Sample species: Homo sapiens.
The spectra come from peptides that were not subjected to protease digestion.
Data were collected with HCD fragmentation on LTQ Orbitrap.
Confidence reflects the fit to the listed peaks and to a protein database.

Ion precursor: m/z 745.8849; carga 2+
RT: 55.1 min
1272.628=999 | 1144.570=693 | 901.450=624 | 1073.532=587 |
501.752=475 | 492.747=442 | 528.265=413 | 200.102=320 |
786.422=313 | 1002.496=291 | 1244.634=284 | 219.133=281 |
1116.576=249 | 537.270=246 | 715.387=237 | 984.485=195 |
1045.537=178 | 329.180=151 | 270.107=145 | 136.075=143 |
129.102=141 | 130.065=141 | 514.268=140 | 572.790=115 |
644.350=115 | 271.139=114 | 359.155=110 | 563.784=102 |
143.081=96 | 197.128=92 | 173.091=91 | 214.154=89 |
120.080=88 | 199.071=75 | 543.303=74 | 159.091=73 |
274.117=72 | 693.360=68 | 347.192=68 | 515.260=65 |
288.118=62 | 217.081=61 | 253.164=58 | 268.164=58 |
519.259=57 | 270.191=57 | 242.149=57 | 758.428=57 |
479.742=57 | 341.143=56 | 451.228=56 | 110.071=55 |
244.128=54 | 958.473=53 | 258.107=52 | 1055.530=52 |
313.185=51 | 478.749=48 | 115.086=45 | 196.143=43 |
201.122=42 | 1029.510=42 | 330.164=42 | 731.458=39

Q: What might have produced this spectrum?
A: LRSWTAADTAAQIS (confidence 0.99)

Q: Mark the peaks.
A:
1272.628 → b12
1144.570 → b11
901.450 → b8
1073.532 → b10
501.752 → b9²⁺
492.747 → b9-H2O²⁺
528.265 → b10-H2O²⁺
200.102 → internal AQ
786.422 → b7
1002.496 → b9
1244.634 → a12
219.133 → y2
1116.576 → a11
537.270 → b10²⁺
715.387 → b6
984.485 → b9-H2O
1045.537 → a10
329.180 → y3-H2O
270.107 → internal ADT-H2O
572.790 → b11²⁺
644.350 → b5
271.139 → internal AAQ
359.155 → internal TAAD
563.784 → b11-H2O²⁺
143.081 → internal AA
173.091 → internal TA
214.154 → internal QI-CO
199.071 → internal DT-H2O
543.303 → b4
159.091 → immonium W
274.117 → internal SW
693.360 → b13²⁺
347.192 → y3
288.118 → internal ADT
217.081 → internal DT
253.164 → b2-NH3
270.191 → b2
242.149 → internal QI
758.428 → a7
451.228 → b8²⁺
244.128 → internal TAA
258.107 → internal AAD
1055.530 → b10-H2O
313.185 → internal AQI
115.086 → internal AA-CO
201.122 → y2-H2O
330.164 → y3-NH3